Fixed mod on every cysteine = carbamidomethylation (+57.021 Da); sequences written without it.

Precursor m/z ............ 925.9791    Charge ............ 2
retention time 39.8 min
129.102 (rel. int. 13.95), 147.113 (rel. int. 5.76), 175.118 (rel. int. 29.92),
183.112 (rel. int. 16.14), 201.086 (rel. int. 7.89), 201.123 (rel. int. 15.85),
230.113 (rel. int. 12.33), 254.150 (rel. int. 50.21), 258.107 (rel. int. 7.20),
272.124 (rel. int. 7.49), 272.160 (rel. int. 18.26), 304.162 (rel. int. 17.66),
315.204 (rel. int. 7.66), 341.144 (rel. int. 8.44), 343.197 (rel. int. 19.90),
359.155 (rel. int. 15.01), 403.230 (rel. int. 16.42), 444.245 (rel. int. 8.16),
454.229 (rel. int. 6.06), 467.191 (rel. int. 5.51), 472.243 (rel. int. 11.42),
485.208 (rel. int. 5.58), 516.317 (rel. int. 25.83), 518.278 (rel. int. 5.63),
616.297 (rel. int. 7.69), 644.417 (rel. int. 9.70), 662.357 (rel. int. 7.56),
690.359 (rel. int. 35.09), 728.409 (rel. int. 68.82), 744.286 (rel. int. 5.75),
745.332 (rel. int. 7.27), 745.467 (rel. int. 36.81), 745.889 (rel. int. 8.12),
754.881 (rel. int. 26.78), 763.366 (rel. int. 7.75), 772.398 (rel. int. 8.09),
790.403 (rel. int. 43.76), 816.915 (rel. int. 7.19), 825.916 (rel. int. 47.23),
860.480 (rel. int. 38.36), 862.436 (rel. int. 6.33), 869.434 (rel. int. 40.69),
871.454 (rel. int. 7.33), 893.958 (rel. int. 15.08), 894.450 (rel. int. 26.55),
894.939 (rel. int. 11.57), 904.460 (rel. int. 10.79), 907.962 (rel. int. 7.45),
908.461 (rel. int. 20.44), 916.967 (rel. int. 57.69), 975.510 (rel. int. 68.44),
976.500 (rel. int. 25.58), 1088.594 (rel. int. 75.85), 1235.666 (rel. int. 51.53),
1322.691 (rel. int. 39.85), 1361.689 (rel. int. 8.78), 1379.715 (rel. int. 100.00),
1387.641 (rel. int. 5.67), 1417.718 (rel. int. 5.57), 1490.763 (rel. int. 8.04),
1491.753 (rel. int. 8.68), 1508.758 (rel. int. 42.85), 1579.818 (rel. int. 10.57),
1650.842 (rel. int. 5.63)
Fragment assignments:
mz,ion
175.118,y1 +R
304.162,y2 +E
403.230,y3 +V
516.317,y4 +L
644.417,y5 +K
745.467,y6 +T
860.480,y7 +D
975.510,y8 +D
1088.594,y9 +L
1235.666,y10 +F
1322.691,y11 +S
1379.715,y12 +G
690.359,y12^2+
1508.758,y13 +E
754.881,y13^2+
1579.818,y14 +A
790.403,y14^2+
1650.842,y15 +A
825.916,y15^2+
869.434,y16^2+ +S
201.123,b2 +LS
272.160,b3 +A
343.197,b4 +A
472.243,b5 +E
616.297,b7 +GS
763.366,b8 +F
1361.689,y12-H2O
1490.763,y13-H2O
1491.753,y13-NH3
745.889,y13-H2O^2+
816.915,y15-H2O^2+
183.112,b2-H2O
254.150,b3-H2O
454.229,b5-H2O
315.204,a4
444.245,a5
916.967,precursor-H2O^2+
201.086,int AE
230.113,int SAA
258.107,int AEG
272.124,int AAE
359.155,int SAAE
Best match: LSAAEGSFLDDTKLVER (confidence 99%)
Mods: none
Formula: C80H131N21O29
Monoisotopic mass: 1849.9422 Da
Mass error: +0.8 ppm
Backbone bonds with an ion: 16 of 16
Neutral mass: 1849.944 Da

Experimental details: How were the ions fragmented? By HCD. Source: synthetic peptides.